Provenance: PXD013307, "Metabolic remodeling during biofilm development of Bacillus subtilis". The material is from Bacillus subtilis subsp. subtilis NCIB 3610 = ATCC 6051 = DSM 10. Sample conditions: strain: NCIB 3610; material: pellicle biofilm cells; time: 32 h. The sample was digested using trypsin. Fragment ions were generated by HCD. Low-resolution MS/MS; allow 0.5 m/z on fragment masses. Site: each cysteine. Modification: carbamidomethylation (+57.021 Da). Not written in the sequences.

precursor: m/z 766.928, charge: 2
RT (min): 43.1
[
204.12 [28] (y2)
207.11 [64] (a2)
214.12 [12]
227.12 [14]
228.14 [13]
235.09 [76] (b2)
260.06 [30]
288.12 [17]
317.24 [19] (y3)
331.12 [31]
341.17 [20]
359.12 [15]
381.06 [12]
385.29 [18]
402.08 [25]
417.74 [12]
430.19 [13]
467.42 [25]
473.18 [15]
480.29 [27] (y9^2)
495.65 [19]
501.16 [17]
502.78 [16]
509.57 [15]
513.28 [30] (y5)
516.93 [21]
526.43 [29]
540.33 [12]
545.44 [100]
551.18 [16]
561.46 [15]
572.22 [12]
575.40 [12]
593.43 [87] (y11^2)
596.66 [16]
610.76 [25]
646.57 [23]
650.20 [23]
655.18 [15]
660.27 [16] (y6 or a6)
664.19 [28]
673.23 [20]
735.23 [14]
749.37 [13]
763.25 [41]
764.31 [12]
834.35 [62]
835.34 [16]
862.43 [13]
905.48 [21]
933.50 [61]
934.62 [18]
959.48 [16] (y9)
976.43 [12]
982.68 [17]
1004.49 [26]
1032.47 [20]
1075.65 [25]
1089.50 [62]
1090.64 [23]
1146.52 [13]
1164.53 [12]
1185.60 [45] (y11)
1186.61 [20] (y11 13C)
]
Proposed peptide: SFIPENGKFPVIGK
Assignment confidence: almost certain
Other candidates: none found
Mods: none | Monoisotopic mass: 1531.8399 Da | Bonds covered: 6 of 13 | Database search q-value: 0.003 | Neutral mass: 1531.841 Da